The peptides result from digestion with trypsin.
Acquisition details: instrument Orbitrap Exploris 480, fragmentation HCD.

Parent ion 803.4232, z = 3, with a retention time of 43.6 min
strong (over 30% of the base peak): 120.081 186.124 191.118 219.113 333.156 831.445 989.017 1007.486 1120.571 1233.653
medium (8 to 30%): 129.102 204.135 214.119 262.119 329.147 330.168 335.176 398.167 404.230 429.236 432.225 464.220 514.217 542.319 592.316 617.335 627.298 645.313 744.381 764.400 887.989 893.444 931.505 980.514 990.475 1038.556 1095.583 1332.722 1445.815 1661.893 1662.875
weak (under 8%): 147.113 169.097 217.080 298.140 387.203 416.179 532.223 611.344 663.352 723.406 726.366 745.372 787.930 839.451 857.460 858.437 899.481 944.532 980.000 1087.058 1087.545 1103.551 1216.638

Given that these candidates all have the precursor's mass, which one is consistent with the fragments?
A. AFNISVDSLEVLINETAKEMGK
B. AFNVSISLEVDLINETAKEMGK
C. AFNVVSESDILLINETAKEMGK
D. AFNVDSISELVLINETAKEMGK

AFNVDSISELVLINETAKEMGK, choice D.

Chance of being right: 0.99
Annotated peaks:
y1 147.113
y2 204.135
y3 335.176
y4 464.220
y5 592.316
y6 663.352
y7 764.400
y8 893.444
y9 1007.486
y10 1120.571
y11 1233.653
y11(2+) 617.335
y12 1332.722
y13 1445.815
y13(2+) 723.406
y14(2+) 787.930
y15 1661.893
y15(2+) 831.445
y16(2+) 887.989
y17(2+) 931.505
y18(2+) 989.017
y19(2+) 1038.556
y20(2+) 1095.583
b2 219.113
b3 333.156
b4 432.225
y1-H2O 129.102
y2-H2O 186.124
y10-NH3 1103.551
y11-NH3 1216.638
y20-NH3(2+) 1087.058
a2 191.118
a4 404.230
int(NV) 214.119
int(FN) 262.119
int(NVD) 329.147
int(ISE) 330.168
int(NVDS) 416.179
int(SELV) 429.236
immonium F 120.081